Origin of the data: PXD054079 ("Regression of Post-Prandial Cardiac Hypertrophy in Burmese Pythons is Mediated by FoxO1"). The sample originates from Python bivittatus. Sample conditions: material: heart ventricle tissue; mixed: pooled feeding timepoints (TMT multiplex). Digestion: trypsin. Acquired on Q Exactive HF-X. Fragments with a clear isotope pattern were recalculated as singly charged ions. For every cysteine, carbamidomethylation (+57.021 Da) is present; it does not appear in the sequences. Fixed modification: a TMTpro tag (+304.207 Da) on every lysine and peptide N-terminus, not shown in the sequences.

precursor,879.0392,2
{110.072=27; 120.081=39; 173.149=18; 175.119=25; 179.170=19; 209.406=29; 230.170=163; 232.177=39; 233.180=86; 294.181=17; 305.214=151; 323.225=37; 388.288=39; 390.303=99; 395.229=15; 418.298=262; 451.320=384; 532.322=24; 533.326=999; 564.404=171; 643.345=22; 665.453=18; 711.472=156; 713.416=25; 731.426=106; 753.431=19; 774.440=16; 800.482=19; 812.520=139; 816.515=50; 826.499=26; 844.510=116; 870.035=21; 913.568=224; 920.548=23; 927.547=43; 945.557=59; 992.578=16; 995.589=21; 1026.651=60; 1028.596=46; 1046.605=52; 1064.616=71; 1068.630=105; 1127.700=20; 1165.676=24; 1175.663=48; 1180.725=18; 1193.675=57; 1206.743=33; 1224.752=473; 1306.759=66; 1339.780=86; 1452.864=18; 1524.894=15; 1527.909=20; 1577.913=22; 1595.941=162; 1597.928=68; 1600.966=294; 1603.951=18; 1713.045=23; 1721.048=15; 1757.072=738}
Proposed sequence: LDPTITTFLK
Probability: 99%
Molecular formula: C70[13C]14H139N13[15N]4O22; Mass error: +0.4 ppm; Neutral mass: 1756.064 Da
Marked peaks: 533.326 is b2, 1757.072 is prec, 1224.752 is y8, 451.320 is y1, 418.298 is b1, 913.568 is y5, 564.404 is y2, 711.472 is y3, 305.214 is tag ion, 812.520 is y4, 844.510 is b5, 731.426 is b4, 390.303 is a1, 1339.780 is y9, 1306.759 is b9, 1026.651 is y6, 945.557 is b6, 1193.675 is b8, 1046.605 is b7, 816.515 is a5, 1175.663 is b8-H2O, 1028.596 is b7-H2O, 927.547 is b6-H2O, 120.081 is F immonium, 1206.743 is y8-H2O, 826.499 is b5-H2O, 713.416 is b4-H2O, 1165.676 is a8, 870.035 is prec-H2O^2, 1127.700 is y7